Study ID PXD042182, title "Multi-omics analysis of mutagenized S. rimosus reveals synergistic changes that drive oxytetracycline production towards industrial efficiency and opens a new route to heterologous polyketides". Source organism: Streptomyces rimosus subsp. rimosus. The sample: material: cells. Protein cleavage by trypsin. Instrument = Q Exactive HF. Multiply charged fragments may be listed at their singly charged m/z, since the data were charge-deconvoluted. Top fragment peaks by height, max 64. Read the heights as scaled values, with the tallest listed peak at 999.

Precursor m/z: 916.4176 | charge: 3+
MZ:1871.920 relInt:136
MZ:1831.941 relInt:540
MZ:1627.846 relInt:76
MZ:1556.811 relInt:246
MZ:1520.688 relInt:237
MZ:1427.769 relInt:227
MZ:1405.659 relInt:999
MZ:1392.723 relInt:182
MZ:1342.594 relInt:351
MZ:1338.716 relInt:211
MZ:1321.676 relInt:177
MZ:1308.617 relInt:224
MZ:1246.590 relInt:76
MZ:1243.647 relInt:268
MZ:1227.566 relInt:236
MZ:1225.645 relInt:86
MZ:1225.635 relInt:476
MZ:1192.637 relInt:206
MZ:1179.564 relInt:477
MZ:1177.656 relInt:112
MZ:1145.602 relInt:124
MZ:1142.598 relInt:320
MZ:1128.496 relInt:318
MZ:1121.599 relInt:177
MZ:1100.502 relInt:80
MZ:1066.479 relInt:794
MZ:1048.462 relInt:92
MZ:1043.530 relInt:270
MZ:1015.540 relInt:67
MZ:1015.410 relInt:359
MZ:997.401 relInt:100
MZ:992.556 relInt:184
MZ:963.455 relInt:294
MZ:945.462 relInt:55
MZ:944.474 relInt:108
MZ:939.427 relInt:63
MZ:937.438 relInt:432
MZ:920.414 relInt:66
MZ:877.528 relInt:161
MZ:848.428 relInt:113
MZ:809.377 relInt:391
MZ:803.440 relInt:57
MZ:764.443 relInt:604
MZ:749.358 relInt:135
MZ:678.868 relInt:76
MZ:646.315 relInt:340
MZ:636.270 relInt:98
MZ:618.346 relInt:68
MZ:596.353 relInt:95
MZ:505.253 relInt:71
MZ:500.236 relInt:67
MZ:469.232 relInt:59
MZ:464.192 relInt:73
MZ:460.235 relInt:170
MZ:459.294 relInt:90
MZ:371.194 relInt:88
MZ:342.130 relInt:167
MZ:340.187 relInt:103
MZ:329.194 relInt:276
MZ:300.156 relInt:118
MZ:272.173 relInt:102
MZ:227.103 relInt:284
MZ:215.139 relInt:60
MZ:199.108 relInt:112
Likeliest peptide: YTDPHNDTALVDPEIEQYWMGPR (very strong, 99%)
Elemental formula: C122H175N31O40S
Calculated mass: 2746.2333 Da
Error: -0.9 ppm
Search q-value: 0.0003
Source protein: Leucine--tRNA ligase (leuS, A0ABY3Z6D1)
Protein's organism: Streptomyces rimosus
Residues whose order the peaks leave open: Y1-A9, P22-R23
Annotation: 272.173 y2, 329.194 y3, 460.235 y4, 646.315 y5, 809.377 y6, 937.438 y7, 1066.479 y8, 1179.564 y9, 1308.617 y10, 1405.659 y11, 1520.688 y12, 1015.410 b9, 1128.496 b10, 1227.566 b11, 1342.594 b12, 920.414 y7-NH3, 1048.462 y8-H2O, 997.401 b9-H2O, 1100.502 a10, 199.108 int(PE-CO), 227.103 int(PE), 340.187 int(PEI), 342.130 int(DPE), 371.194 int(IEQ), 464.192 int(DPHN), 469.232 int(PEIE), 500.236 int(EIEQ)